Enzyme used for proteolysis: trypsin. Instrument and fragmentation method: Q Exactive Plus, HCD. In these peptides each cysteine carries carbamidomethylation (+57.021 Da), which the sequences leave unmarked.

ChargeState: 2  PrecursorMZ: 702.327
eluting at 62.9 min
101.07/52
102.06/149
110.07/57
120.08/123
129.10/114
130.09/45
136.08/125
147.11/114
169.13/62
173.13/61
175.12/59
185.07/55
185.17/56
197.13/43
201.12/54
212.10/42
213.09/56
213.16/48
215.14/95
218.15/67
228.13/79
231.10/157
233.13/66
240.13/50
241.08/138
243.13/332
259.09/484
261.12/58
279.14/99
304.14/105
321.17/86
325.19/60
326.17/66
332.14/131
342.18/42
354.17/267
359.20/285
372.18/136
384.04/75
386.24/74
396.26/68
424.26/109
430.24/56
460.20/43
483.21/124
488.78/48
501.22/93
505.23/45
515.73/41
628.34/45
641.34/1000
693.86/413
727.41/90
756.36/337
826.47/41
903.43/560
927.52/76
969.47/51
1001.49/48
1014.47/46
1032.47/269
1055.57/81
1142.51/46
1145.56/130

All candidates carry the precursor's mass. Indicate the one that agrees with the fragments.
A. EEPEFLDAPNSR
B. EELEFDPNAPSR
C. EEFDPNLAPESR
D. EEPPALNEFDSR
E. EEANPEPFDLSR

B, that is, EELEFDPNAPSR. Matched b and y ions per candidate: 4 for A, 13 for B, 4 for C, 4 for D and 4 for E.

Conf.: high
Identified fragments:
  102.06 a1
  120.08 imm F
  175.12 y1
  212.10 int(PN)
  213.09 int(DP)
  215.14 int(EL-28)
  231.10 a2
  241.08 b2-18
  243.13 int(EL)
  259.09 b2
  321.17 y6^2
  342.18 y3-17
  354.17 b3-18
  359.20 y3
  372.18 b3
  430.24 y4
  483.21 b4-18
  501.22 b4
  505.23 int(LEFD)
  641.34 y6
  756.36 y7
  903.43 y8
  1014.47 y9-18
  1032.47 y9
  1142.51 b10
  1145.56 y10